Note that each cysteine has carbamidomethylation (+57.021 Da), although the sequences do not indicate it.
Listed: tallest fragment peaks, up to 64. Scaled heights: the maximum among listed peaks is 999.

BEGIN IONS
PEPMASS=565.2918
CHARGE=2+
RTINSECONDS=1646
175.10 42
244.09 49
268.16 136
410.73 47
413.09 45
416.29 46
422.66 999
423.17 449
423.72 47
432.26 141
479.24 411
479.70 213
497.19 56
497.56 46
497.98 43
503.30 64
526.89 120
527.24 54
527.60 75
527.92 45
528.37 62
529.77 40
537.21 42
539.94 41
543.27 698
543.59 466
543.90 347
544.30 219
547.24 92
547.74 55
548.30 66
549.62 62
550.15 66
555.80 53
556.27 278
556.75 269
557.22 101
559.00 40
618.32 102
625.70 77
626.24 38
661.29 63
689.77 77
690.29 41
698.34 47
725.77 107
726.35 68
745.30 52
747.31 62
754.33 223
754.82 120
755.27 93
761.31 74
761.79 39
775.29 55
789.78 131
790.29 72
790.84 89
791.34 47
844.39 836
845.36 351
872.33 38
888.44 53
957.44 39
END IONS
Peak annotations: 175.10 -> y(1), 268.16 -> b(3)-H2O, 422.66 -> y(7)++, 432.26 -> y(3), 479.24 -> y(8)++, 547.24 -> y(4), 556.27 -> p-H2O++, 618.32 -> y(5), 698.34 -> b(7), 747.31 -> y(6), 844.39 -> y(7), 845.36 -> y(7) 13C, 957.44 -> y(8)
What it could be:
- ATIPEADKER, about even
- ATLPEADKER, about even
These differ only by I and L, which have the same mass.
Observed mass: 1128.569 Da

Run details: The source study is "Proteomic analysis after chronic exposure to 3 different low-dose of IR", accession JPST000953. Sample conditions: organism: Oryzias latipes; material: whole body. The digest was prepared with trypsin. MS2 resolution: low (0.5 m/z tolerance).